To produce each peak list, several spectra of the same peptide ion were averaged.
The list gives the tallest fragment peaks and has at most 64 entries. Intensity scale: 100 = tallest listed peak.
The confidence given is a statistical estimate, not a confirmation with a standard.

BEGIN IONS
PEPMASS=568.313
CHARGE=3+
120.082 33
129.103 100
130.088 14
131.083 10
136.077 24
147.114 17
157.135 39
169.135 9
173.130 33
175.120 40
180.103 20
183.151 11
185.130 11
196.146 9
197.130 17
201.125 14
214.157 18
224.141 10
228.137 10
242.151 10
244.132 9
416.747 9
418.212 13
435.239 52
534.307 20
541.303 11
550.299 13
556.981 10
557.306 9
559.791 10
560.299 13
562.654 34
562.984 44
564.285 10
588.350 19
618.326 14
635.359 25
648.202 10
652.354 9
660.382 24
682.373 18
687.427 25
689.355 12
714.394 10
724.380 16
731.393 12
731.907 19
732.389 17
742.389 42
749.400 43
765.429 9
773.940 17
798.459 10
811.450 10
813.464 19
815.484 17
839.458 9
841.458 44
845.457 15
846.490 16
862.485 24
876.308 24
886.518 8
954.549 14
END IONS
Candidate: GVVRENSVLNTVPYR
Chance of being right: 99%
Modifications: none
Monoisotopic mass: 1701.9162 Da
Bond coverage: 7 of 14
Fragment ions:
129.103  a2
136.077  imm Y
169.135  int VP-CO
173.130  int TV-CO
175.120  y1
197.130  int VP
201.125  int TV
228.137  int LN
418.212  y3-NH3
435.239  y3
534.307  y4
618.326  y5-NH3
635.359  y5
714.394  a7
731.393  y6-H2O
742.389  b7
749.400  y6
813.464  a8
841.458  b8
845.457  y7-NH3
862.485  y7
954.549  b9

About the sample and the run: Species sampled: Escherichia coli. Fragmented by HCD.